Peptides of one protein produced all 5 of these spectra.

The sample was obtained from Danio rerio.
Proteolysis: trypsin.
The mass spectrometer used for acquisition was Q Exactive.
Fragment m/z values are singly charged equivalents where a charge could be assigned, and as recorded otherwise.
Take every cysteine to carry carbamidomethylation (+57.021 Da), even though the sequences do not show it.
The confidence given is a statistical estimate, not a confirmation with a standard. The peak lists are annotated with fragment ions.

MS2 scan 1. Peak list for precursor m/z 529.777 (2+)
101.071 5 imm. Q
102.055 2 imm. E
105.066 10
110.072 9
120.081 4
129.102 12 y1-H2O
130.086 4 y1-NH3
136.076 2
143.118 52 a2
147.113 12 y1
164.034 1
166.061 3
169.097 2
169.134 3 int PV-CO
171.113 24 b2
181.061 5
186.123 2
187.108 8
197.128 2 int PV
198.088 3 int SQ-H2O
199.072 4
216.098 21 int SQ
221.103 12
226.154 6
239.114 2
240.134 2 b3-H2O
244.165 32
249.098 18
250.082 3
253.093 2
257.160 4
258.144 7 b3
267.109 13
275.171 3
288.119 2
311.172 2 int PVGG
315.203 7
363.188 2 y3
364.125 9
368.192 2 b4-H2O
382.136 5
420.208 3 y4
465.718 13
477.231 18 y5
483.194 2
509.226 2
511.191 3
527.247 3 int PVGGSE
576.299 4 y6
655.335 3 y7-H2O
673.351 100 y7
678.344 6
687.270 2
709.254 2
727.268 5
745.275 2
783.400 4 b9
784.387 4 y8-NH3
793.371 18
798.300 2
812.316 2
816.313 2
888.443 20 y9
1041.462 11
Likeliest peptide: GISQPVGGSEK, probability 99%

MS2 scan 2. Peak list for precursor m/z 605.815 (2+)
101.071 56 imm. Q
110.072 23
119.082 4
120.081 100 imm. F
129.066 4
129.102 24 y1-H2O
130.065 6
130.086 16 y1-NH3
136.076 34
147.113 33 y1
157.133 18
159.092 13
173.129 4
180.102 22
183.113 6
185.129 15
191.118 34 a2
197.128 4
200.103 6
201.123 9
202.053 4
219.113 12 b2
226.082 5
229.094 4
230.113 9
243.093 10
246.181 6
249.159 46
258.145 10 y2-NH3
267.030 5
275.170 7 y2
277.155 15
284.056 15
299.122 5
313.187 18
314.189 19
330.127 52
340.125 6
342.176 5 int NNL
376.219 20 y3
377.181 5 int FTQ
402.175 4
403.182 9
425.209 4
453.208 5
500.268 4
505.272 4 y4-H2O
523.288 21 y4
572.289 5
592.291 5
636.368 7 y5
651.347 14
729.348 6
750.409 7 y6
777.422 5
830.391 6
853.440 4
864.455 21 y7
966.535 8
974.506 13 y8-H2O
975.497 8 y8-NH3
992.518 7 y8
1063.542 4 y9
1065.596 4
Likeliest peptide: FAQNNLFTQK, probability 99%

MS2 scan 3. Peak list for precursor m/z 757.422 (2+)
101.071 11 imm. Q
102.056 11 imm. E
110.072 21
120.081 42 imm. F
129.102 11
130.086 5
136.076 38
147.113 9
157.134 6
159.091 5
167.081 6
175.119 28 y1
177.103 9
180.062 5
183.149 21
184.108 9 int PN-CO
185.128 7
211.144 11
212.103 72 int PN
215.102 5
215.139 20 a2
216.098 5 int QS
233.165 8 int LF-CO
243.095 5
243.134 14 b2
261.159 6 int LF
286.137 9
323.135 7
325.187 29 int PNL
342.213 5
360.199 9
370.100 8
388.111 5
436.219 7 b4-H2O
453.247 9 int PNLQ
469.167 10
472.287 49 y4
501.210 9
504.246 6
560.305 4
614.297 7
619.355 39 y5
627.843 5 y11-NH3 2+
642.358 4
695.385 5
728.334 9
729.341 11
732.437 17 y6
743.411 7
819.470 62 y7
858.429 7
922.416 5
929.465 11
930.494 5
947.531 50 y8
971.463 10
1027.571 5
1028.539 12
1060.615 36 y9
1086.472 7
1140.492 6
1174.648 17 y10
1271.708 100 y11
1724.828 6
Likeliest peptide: LEPNLQSLFPSLR, probability 99%

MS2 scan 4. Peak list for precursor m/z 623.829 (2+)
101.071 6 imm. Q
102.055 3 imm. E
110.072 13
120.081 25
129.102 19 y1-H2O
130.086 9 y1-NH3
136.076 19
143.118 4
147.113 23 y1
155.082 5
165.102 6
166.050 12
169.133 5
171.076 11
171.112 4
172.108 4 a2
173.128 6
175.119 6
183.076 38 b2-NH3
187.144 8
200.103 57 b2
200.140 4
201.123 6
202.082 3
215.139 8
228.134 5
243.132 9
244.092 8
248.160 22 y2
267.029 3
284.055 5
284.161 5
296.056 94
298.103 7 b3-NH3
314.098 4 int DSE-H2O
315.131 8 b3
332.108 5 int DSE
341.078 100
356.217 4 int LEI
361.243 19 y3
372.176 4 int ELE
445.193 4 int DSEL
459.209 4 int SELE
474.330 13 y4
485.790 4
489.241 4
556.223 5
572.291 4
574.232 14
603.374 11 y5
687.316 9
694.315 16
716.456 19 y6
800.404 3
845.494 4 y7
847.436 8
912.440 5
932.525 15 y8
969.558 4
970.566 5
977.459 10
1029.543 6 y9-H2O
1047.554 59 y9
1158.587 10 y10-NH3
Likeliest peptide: AQDSELEIITK, probability 99%

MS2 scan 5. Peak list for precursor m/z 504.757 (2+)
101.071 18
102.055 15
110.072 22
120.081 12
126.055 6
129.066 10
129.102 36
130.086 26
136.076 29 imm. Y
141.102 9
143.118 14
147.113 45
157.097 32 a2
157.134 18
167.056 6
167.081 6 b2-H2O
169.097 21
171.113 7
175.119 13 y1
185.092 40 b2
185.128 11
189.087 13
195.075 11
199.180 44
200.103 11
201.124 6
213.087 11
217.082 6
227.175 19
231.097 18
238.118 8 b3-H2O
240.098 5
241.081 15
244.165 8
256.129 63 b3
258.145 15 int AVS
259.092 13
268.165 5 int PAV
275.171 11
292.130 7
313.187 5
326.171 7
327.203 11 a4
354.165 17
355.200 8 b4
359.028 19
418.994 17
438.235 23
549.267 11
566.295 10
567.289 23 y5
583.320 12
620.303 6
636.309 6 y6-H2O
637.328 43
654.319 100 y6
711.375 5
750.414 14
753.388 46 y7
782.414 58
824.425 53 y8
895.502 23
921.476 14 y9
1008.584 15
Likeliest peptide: SPAVSGYTAR, probability 95%
Probable co-eluting peptide: EELAQYQK, charge 2, m/z 504.75; its peaks: y1 147.113, b2 259.092, y2 275.171, y3 438.235, y4 566.295, y5 637.328, y6 750.414

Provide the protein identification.
Collagen alpha-6(VI) chain (col6a4a, A0AB32TBZ3).